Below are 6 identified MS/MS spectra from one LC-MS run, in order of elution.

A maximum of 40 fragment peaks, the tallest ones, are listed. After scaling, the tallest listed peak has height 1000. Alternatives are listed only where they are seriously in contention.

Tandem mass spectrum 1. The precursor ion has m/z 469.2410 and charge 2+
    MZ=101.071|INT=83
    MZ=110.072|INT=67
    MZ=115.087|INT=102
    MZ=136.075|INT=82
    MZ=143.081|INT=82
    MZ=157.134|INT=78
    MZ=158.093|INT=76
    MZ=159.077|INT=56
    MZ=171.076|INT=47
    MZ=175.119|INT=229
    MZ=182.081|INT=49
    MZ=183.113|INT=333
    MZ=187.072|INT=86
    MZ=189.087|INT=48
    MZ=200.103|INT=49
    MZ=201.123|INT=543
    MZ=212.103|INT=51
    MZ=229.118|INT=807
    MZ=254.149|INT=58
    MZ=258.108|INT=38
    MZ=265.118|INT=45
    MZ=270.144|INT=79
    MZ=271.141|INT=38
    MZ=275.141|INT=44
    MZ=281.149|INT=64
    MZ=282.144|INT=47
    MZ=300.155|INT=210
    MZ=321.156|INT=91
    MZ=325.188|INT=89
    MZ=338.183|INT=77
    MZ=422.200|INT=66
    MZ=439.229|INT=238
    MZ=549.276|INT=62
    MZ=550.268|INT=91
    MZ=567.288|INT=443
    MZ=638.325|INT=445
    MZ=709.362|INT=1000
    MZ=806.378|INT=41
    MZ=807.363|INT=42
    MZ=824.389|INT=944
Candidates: {"LDAAQTYR": "99%"}
Elemental formula: C40H64N12O14
Fragment assignments: 709.36 y6, 824.39 y7, 229.12 b2, 201.12 a2, 638.33 y5, 567.29 y4, 439.23 y3, 175.12 y1, 300.16 b3, 115.09 int AA-CO, 321.16 y2-NH3, 187.07 int DA, 101.07 imm. Q, 136.08 imm. Y, 143.08 int AA, 338.18 y2, 158.09 y1-NH3, 422.20 y3-NH3, 549.28 y4-H2O, 159.08 int DA-CO, 200.10 int AQ, 282.14 b3-H2O, 265.12 int TY, 275.14 y4-H2O++, 807.36 y7-NH3, 806.38 y7-H2O, 258.11 int DAA, 271.14 int AAQ

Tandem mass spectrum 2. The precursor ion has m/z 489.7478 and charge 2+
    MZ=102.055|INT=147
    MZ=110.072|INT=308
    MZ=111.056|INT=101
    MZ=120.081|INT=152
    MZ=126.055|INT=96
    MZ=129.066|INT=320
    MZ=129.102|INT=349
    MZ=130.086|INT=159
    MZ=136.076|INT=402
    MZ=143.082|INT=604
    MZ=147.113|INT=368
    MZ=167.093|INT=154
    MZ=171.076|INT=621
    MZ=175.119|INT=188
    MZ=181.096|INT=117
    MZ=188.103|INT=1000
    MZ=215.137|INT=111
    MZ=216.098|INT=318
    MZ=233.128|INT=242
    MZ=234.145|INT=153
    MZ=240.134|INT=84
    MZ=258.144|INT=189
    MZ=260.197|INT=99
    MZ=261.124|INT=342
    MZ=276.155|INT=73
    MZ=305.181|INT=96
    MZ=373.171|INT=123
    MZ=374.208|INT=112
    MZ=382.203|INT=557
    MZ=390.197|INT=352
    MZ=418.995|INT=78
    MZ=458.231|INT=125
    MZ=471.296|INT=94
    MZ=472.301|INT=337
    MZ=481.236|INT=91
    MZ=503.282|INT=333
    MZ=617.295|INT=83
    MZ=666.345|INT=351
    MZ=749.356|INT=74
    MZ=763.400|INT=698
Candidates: {"NTPYINEK": "99%"}
Elemental formula: C43H67N11O15
Fragment assignments: 188.10 a2, 763.40 y6, 382.20 y6++, 136.08 imm. Y, 147.11 y1, 390.20 y3, 666.35 y5, 129.10 y1-H2O, 261.12 int PY, 503.28 y4, 216.10 b2, 233.13 int PY-CO, 258.14 y2-H2O, 130.09 y1-NH3, 102.06 imm. E, 373.17 y3-NH3, 374.21 int PYI, 481.24 precursor-NH3++, 617.30 int PYINE, 276.16 y2

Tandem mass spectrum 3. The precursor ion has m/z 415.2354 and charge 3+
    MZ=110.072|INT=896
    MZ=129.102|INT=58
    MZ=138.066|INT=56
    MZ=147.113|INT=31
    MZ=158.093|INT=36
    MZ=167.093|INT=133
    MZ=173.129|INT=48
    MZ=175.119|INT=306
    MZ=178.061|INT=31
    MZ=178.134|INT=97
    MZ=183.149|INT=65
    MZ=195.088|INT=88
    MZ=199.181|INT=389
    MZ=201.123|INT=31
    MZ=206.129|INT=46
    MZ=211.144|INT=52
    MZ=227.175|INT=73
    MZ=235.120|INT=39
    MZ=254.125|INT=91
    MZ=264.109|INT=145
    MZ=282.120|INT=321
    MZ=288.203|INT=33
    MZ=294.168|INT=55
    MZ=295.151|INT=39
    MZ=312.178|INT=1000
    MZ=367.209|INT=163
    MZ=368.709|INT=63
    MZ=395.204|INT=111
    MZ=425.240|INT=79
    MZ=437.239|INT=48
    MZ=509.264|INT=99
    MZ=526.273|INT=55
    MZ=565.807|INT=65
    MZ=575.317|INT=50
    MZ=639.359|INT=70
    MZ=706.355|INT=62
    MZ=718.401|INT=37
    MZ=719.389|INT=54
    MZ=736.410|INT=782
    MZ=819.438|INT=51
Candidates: {"ILSGHPLVDHR": "99%"}
Elemental formula: C55H90N18O15
Fragment assignments: 312.18 y2, 110.07 imm. H, 736.41 y6, 199.18 a2, 282.12 int SGH, 175.12 y1, 264.11 int SGH-H2O, 167.09 int GH-CO, 395.20 int LSGH, 509.26 y9++, 195.09 int GH, 425.24 int PLVD, 227.18 b2, 639.36 y5, 565.81 y10++, 183.15 int PL-CO, 368.71 y6++, 294.17 b6-H2O++, 526.27 y4, 719.39 y6-NH3, 211.14 int PL, 437.24 y7++, 173.13 int LS-CO, 295.15 y2-NH3, 235.12 int HP, 718.40 y6-H2O, 158.09 y1-NH3, 201.12 int LS

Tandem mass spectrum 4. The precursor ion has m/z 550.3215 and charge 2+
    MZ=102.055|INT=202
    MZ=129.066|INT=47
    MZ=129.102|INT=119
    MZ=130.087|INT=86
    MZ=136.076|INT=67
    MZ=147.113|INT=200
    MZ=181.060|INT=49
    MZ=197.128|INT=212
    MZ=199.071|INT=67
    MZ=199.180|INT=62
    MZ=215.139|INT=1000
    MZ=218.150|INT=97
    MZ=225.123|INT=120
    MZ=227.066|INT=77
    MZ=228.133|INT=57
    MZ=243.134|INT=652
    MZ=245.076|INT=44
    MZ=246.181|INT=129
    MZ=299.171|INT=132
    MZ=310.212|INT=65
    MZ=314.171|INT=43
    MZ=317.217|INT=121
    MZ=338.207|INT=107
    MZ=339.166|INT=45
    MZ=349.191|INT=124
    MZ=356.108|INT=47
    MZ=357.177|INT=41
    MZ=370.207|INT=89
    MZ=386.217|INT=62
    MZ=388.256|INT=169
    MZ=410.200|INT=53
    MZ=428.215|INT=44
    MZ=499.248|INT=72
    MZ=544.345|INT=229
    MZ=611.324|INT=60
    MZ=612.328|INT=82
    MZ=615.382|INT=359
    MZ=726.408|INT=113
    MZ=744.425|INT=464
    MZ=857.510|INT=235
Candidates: {"ELIEAGVAAVK": "99%"}
Elemental formula: C49H86N12O16
Fragment assignments: 215.14 a2, 243.13 b2, 744.43 y8, 615.38 y7, 857.51 y9, 544.35 y6, 102.06 a1, 147.11 y1, 388.26 y4, 299.17 int AGVA, 246.18 y2, 317.22 y3, 225.12 b2-H2O, 129.10 y1-H2O, 726.41 y8-H2O, 338.21 b3-H2O, 130.09 y1-NH3, 228.13 int AGV, 129.07 int AG, 314.17 int IEA, 357.18 int EAGV

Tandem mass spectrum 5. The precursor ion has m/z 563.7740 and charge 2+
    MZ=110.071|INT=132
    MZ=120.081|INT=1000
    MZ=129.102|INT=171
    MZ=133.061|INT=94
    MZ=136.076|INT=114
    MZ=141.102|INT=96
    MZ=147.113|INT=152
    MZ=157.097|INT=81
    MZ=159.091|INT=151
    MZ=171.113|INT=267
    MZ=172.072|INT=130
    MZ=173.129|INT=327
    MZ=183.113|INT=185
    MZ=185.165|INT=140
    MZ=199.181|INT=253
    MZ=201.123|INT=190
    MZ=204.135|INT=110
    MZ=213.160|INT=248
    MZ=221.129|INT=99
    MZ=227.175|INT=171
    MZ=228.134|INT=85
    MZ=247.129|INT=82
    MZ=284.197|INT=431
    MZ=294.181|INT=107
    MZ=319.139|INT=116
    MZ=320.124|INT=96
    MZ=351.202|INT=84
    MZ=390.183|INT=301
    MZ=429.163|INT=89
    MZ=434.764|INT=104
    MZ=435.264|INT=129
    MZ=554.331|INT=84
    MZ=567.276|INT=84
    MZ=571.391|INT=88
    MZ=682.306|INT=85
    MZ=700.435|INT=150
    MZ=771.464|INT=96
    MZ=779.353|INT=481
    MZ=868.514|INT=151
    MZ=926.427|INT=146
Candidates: {"VTFPDSEFGK": "99%"}
Elemental formula: C52H75N11O17
Fragment assignments: 120.08 imm. F, 779.35 y7, 173.13 a2, 390.18 y7++, 201.12 b2, 183.11 b2-H2O, 129.10 y1-H2O, 147.11 y1, 926.43 y8, 204.14 y2, 429.16 int PDSE, 682.31 y6, 567.28 y5, 351.20 y3

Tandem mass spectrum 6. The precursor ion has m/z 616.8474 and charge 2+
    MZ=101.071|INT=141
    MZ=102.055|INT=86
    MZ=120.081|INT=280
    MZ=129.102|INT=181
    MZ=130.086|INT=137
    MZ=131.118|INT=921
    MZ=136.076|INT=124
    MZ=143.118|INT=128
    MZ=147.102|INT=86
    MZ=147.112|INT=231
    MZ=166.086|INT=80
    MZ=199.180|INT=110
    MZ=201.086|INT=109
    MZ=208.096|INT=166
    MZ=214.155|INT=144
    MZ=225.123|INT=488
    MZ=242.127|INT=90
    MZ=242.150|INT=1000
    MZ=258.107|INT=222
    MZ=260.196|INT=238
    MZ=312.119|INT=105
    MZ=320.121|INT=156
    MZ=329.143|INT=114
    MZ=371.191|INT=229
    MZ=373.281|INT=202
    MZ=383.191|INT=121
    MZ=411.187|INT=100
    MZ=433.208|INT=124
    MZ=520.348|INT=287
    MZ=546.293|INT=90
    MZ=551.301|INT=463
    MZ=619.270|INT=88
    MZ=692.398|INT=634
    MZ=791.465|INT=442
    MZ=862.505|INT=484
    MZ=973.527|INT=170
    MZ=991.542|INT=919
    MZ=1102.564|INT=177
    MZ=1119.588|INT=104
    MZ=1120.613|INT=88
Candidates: {"IQEAVGDFLLK": "99%"}
Elemental formula: C57H93N13O17
Fragment assignments: 242.15 b2, 991.54 y9, 692.40 y6, 225.12 b2-NH3, 862.51 y8, 551.30 y10-H2O++, 791.47 y7, 520.35 y4, 120.08 imm. F, 260.20 y2, 147.11 y1, 371.19 b3, 258.11 int QE, 373.28 y3, 129.10 y1-H2O, 1102.56 y10-NH3, 973.53 y9-H2O, 320.12 int GDF, 214.16 a2, 101.07 imm. Q, 130.09 y1-NH3, 433.21 int GDFL, 329.14 int QEA, 201.09 int EA, 102.06 imm. E

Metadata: The protein sample was treated with trypsin for digestion. Instrument: Q Exactive HF, HCD.